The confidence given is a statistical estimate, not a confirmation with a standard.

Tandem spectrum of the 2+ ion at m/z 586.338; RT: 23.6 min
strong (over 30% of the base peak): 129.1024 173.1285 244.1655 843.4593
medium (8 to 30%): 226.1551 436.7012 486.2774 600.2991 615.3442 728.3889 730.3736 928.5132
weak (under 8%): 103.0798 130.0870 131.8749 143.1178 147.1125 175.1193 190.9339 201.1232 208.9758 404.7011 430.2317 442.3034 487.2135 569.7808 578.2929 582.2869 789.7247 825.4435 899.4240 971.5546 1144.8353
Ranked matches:
1. SIKLDGKGEPK [0.99]
Mods: none; Molecular formula: C51H90N14O17; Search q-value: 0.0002; Protein: Ras GTPase-activating-like protein IQGAP2 (IQGAP2, Q13576)
Fragment assignments:
129.10,y(1)-H2O+
130.09,y(1)-NH3+
147.11,y(1)+
173.13,a(2)+
201.12,b(2)+
226.16,y(2)-H2O+
244.17,y(2)+
430.23,y(4)+
442.30,b(4)+
486.28,y(9)++
615.34,y(6)+
730.37,y(7)+
825.44,y(8)-H2O+
843.46,y(8)+
928.51,b(9)+
971.55,y(9)+

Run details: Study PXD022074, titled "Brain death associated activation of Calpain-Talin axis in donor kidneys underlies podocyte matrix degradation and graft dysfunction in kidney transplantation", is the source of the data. The sample is from Homo sapiens. The sample: run type: fraction series; material: kidney cortex biopsy, pooled; fraction: gel slice 05. The peptides come from proteins digested with trypsin. The instrument was Q Exactive HF.